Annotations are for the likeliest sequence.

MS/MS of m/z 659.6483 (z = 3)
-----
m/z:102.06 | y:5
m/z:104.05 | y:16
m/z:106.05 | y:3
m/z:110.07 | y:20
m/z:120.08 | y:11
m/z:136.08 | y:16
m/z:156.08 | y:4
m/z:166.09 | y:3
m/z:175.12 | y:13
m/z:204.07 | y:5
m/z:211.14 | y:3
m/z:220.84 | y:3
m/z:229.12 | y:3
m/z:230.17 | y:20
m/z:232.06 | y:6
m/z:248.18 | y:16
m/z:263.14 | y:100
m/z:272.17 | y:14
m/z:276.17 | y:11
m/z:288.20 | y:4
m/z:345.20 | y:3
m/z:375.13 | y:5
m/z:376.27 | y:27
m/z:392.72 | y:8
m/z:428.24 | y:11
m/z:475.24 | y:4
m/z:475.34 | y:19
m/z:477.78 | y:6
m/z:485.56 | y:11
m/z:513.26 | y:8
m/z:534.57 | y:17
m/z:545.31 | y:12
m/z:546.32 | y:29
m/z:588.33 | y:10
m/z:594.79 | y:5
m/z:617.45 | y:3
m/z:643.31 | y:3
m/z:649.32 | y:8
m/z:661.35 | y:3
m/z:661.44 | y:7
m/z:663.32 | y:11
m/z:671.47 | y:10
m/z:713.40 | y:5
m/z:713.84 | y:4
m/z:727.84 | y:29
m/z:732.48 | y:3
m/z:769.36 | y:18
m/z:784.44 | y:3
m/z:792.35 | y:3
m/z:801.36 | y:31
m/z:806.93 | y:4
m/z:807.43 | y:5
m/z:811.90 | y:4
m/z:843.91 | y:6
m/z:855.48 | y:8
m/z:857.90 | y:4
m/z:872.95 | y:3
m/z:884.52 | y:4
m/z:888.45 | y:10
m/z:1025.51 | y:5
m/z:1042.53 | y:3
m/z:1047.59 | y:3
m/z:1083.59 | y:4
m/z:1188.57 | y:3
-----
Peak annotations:
- 166.09: y1
- 263.14: y2
- 345.20: b1
- 545.31: b3
- 888.45: b6
- 1025.51: b7
- 513.26: b7(2+)
- 1188.57: b8
- 594.79: b8(2+)
- 663.32: b9(2+)
- 727.84: b10(2+)
- 801.36: b11(2+)
- 857.90: b12(2+)
- 792.35: b11-H2O(2+)
- 211.14: internal LP
- 229.12: internal DL
- 102.06: imm. E
- 104.05: imm. M
- 110.07: imm. H
- 120.08: imm. F
- 136.08: imm. Y
- 230.17: cleaved tag
Peptide candidates: {"(tmt)-DVTDLDHYHEM(ox)LPF": "99%"}
Modified residues: a TMT 6/10/11-plex tag on the N-terminus and oxidation on M11
Molecular formula: C86[13C]4H130N19[15N]O28S
Calculated mass: 1975.9189 Da
Precursor mass error: +2.1 ppm
Bond coverage: 10 of 13
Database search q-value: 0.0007
Protein match: Uncharacterized protein (DQK91_06345, A0A6P1ZM60)
Observed mass: 1975.923 Da
Order not shown by the fragments: V2-T3, D4-D6

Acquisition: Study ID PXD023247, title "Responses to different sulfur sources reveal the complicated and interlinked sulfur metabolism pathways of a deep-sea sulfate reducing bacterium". This one is from Oceanidesulfovibrio marinus. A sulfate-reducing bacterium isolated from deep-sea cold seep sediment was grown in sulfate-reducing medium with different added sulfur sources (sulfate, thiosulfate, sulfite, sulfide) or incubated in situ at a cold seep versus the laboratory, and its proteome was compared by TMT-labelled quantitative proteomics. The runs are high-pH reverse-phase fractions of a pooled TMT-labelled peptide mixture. The sample: run type: fraction series; strain: CS1; material: cells. Proteins were cut into peptides with trypsin. Precursors were fragmented using HCD; instrument: Q Exactive Plus.